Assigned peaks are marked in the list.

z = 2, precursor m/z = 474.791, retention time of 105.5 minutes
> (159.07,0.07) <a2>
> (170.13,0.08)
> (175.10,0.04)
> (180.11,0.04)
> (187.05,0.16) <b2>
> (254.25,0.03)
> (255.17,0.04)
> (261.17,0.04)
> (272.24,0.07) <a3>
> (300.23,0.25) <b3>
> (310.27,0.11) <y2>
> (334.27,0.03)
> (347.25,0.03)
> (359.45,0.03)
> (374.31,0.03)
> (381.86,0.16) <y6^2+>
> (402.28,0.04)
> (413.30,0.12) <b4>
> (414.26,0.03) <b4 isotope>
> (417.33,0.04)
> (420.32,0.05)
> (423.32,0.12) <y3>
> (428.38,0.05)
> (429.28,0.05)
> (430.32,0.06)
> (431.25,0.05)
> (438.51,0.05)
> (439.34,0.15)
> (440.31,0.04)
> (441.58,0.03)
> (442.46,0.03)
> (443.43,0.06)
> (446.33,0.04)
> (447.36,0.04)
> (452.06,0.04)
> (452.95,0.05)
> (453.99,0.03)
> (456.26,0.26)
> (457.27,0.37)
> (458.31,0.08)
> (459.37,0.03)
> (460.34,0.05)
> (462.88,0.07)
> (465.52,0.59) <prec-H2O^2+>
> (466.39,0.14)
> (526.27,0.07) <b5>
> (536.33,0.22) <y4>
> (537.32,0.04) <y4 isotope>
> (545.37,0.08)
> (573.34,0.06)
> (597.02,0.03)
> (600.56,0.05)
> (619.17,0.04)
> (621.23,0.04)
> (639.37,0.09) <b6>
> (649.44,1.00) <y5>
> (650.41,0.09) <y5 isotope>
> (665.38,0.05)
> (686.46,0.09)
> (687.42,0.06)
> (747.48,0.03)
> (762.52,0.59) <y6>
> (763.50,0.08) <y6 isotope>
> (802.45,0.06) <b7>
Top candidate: DAILLLYK (99%)
Share of listed intensity explained: 58%; Backbone bonds with an ion: 6 of 7; Order taken from the database: D1-A2

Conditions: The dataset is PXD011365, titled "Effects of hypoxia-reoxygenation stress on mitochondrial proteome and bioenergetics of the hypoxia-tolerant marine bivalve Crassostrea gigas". Species sampled: Magallana gigas. The study asks how hypoxia-reoxygenation stress changes mitochondrial function and the mitochondrial proteome and phosphoproteome of the hypoxia-tolerant Pacific oyster. Gill mitochondria from oysters exposed to normoxia (control), 24 h hypoxia, or hypoxia followed by 1 h reoxygenation were analysed. Total mitochondrial proteome (n=3 per condition) and phosphoprotein-enriched fractions (n=5 per condition) were measured. The digestion used trypsin. Fragmentation was carried out by CID. Low-resolution MS/MS; allow 0.5 m/z on fragment masses.